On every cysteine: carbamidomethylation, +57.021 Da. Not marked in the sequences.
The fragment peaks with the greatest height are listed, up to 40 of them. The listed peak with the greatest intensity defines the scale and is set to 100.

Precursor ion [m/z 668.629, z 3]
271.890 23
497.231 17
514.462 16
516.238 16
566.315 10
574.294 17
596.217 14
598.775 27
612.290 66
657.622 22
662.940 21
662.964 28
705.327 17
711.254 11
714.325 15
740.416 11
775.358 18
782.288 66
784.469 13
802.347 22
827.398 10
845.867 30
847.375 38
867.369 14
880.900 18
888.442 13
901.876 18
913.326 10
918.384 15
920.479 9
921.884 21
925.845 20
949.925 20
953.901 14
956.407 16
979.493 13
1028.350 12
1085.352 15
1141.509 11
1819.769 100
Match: ALESDKMLCYQCEQTK
P(correct): 90%
PTMs: only the fixed ones
Share of listed intensity explained: 30%
Cleavages seen: 7 of 15
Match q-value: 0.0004
Protein: Uncharacterized protein (CHLRE_09g393543v5, A8J091)
Protein positions: 72-87
Taxon: Chlamydomonas reinhardtii
Neutral mass: 2002.865 Da
Fragment assignments: 516.238 is b5 | 662.964 is p-NH3+++ | 775.358 is b7 | 802.347 is y12++ | 845.867 is y13++ | 888.442 is b8 | 901.876 is y14-NH3++ | 956.407 is y7 | 1819.769 is y14

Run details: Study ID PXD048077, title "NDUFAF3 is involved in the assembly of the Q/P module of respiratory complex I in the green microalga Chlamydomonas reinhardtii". Sample origin: Chlamydomonas reinhardtii. Sample details: material: purified mitochondria; extract: immunoprecipitation eluate. For digestion, trypsin was used. MS used: Q Exactive.